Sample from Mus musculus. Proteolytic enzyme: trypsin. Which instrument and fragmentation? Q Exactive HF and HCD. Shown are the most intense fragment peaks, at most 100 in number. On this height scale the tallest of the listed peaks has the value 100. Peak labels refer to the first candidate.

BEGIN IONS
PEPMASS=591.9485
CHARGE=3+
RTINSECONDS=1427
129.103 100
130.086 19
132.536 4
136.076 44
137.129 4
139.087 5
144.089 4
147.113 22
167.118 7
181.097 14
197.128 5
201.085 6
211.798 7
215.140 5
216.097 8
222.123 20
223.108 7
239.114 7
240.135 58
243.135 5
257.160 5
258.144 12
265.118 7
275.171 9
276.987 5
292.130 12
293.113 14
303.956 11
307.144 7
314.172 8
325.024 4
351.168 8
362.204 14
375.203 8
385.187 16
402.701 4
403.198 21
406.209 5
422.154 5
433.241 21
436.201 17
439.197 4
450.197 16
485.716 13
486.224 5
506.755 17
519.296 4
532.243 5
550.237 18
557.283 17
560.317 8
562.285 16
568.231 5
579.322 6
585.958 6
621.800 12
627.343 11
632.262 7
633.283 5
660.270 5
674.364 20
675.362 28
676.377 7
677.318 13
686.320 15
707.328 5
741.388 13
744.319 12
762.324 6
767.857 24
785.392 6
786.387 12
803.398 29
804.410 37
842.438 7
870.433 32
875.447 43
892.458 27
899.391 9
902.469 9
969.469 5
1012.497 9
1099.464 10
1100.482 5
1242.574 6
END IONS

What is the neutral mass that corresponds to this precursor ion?
The m/z less the proton mass (1.00728), all multiplied by 3, is 1772.824 Da.

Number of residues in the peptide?
The peptide is 15 residues long.

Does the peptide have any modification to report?
Yes, specifically cyclisation to pyroglutamate on the N-terminus.

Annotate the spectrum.
147.113: y1 +K
275.171: y2 +Q
362.204: y3 +S
433.241: y4 +A
562.285: y5 +E
675.362: y6 +L
804.410: y7 +E
402.701: y7^2
875.447: y8 +A
1012.497: y9 +H
506.755: y9^2
557.283: y10^2 +T
1242.574: y11 +E
621.800: y11^2
686.320: y12^2 +E
767.857: y13^2 +Y
240.135: b2 +[Gln->pyro-Glu]-QK
403.198: b3 +Y
532.243: b4 +E
762.324: b6 +ET
899.391: b7 +H
450.197: b7^2
485.716: b8^2 +A
1099.464: b9 +E
550.237: b9^2
129.103: y1-H2O
130.086: y1-NH3
257.160: y2-H2O
258.144: y2-NH3
786.387: y7-H2O
677.318: y12-H2O^2
222.123: b2-H2O
223.108: b2-NH3
385.187: b3-H2O
744.319: b6-H2O
375.203: a3
201.085: int(AE)
215.140: int(EL-CO)
216.097: int(SQ)
239.114: int(TH)
243.135: int(EL)
265.118: int(YE-CO)
293.113: int(YE)
314.172: int(AEL)
422.154: int(YEE)
136.076: imm(Y)

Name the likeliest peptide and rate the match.
* [Gln->pyro-Glu]-QKYEETHAELEASQK, probability 0.99
Further peaks fit a co-eluting peptide: VRELENEVENEQKR (3+, m/z 591.30): y4 560.317, b5 627.343, b6 741.388, y6 803.398, b7 870.433, y7 902.469